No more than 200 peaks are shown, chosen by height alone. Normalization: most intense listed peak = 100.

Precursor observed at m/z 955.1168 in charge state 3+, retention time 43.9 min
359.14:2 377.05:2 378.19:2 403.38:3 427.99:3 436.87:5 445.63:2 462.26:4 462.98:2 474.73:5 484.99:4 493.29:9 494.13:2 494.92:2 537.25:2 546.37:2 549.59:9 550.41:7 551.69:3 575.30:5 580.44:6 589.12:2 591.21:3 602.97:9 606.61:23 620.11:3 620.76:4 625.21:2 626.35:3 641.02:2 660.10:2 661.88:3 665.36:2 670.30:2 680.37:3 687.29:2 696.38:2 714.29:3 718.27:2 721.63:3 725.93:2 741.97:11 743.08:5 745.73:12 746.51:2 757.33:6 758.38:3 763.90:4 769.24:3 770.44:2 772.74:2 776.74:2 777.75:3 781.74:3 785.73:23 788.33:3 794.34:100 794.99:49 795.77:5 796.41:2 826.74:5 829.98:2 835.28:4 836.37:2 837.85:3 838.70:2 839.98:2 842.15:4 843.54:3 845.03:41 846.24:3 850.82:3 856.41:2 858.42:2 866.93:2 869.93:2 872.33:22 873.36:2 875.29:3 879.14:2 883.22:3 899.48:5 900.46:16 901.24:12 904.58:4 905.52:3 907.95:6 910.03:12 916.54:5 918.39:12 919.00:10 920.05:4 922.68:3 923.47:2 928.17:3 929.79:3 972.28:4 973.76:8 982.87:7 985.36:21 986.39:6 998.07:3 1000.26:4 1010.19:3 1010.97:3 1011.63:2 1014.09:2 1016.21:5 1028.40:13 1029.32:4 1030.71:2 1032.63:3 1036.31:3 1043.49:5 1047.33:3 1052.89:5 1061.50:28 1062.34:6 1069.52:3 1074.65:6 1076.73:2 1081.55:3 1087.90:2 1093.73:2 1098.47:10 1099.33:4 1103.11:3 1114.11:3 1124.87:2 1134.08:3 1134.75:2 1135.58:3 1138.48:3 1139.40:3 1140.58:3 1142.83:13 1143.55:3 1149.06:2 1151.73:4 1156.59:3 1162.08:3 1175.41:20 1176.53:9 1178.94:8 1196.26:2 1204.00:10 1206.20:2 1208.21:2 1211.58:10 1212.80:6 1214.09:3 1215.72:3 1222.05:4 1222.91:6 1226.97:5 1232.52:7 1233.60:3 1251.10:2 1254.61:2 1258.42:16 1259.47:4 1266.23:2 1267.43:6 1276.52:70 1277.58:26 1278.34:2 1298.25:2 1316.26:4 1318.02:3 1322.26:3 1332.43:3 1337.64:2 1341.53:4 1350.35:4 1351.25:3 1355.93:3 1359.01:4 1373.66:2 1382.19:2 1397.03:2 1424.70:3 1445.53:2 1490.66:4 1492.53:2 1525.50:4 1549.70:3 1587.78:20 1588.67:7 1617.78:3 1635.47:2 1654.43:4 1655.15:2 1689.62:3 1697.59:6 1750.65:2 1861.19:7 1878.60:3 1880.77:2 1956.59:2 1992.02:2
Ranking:
1) KYESAYGTQFTPC[Trioxidation]QLLLDHANNSSK, very likely
Modified residues: trioxidation on C13; Elemental formula: C123H187N33O44S; Bond coverage: 14 of 24; Source protein: Trifunctional enzyme subunit alpha, mitochondrial (Hadha, Q8BMS1); Residues: 735-759; Organism: Mus musculus; Precursor neutral mass: 2862.329 Da; Order taken from the database: K1-E3, G7-Q9, H19-K25
Fragment ions: y7+ (757.33); y8+ (872.33); y9+ (985.36); y9++ (493.29); y10+ (1098.47); y10++ (549.59); y11+ (1211.58); y12++ (670.30); y13+ (1490.66); y13++ (745.73); y14+ (1587.78); y14++ (794.34); y15++ (845.03); y16++ (918.39); y19++ (1061.50); y20++ (1142.83); y21++ (1178.94); y22++ (1222.05); b9+ (1028.40); b10+ (1175.41); b11+ (1276.52); b12+ (1373.66); b12++ (687.29); b11-H2O+ (1258.42); y16-H2O+++ or y11++ (606.61); b8+ or b24-H2O+++ (900.46); y7+ M+1 (758.38); y8+ M+1 (873.36); y9+ M+1 (986.39); b9+ M+1 (1029.32); y10+ M+1 (1099.33); b10+ M+1 (1176.53); b11+ M+1 (1277.58); y14+ M+1 (1588.67)

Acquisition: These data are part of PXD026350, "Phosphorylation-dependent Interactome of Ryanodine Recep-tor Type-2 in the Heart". Sample: Mus musculus. Experimental condition: material: heart ventricle lysate. Protein digestion was performed with trypsin. Acquired on LTQ Orbitrap Discovery with CID. The fragment scans are low resolution (about ±0.5 m/z).